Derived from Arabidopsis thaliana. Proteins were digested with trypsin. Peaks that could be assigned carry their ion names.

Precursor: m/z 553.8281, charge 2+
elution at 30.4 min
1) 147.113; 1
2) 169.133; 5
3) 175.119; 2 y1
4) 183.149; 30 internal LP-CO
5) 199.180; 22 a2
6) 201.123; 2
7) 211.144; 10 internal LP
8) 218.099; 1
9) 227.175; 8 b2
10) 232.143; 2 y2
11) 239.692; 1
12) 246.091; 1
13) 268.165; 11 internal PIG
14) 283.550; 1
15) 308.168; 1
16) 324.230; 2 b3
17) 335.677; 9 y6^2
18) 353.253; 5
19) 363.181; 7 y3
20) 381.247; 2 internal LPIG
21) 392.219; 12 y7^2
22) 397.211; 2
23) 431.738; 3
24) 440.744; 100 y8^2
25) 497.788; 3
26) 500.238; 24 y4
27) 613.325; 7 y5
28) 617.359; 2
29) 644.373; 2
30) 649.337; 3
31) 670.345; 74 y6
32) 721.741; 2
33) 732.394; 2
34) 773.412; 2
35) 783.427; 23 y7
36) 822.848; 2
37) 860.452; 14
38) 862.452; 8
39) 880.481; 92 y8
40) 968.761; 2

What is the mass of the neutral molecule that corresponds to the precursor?
1105.642 Da, i.e. (m/z − 1.00728) × 2.

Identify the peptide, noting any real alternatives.
1. ILPIGIHMGR - 99%

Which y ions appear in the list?
y1, y2, y3, y4, y5, y6, y7 and y8.

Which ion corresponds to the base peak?
m/z 440.744 is identified as y8^2, representing the last 8 residues (PIGIHMGR), charge 2+.